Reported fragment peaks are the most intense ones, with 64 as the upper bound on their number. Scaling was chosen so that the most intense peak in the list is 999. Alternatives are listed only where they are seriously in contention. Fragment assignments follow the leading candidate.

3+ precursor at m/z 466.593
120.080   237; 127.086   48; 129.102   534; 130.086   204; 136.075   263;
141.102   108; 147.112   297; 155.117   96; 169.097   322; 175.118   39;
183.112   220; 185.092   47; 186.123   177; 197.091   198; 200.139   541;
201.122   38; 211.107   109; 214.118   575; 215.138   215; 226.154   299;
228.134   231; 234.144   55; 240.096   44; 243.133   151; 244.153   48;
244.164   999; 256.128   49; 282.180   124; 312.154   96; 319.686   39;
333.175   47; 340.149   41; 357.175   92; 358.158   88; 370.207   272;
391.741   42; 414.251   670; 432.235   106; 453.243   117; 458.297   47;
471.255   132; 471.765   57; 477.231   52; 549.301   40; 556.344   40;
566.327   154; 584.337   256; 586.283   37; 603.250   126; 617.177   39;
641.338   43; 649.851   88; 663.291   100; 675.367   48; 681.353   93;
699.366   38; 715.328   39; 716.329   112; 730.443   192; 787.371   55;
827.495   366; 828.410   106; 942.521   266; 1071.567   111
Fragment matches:
y1 +K	147.112
y2 +P	244.164
y4 +TI	458.297
y6 +SK(cam)	730.443
y7 +P	827.495
y7^2+	414.251
y8 +D	942.521
y8^2+	471.765
y9 +E	1071.567
y11^2+ +NL	649.851
b2 +VN	214.118
y1-H2O	129.102
y1-NH3	130.086
y2-H2O	226.154
y11-NH3^2+	641.338
b2-NH3	197.091
a2	186.123
internal PS	185.092
internal NL-CO	200.139
internal TI	215.138
internal NL	228.134
internal LE	243.133
internal LED-H2O	340.149
internal NLE	357.175
internal LED	358.158
internal PSK(cam)	370.207
internal PSK(cam)T	471.255
internal PSK(cam)TI	584.337
Call: VNLEDPSK(cam)TIPK
Match probability: 0.75
Alternative assignments: something unlisted (0.25)

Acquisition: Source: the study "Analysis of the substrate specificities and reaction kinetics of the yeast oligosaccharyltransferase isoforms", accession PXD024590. The material is from Saccharomyces cerevisiae. The study compares the two isoforms of the yeast oligosaccharyltransferase complex, containing either Ost3p or Ost6p, purified from engineered strains that express only one isoform. Mass spectrometry of the purified complexes measured glycosylation site occupancy (after EndoH treatment) and site-specific glycan profiles on the complex glycoproteins Stt3p, Wbp1p and Ost1p. Kinetic assays with synthetic peptides and lipid-linked oligosaccharides were done separately by UPLC. Immunopurified OST complexes (Ost4-1D4 tag) digested by FASP with trypsin; for site occupancy, peptides deglycosylated with EndoH; C18 ZipTip desalting; nanoLC C18 on Q Exactive, HCD data-dependent MS/MS (400–2000 m/z for occupancy, 800–2000 m/z for glycoprofiling). Sample details: strain: BY4742 derivative; material: purified oligosaccharyltransferase complex; genotype: OST3 complex only (ost6 deletion, OST3 overexpression, OST4-1D4 tag); extract: tryptic peptides, EndoH deglycosylated. Proteins were proteolysed with trypsin. The instrument in this experiment was Q Exactive; ions were fragmented by HCD.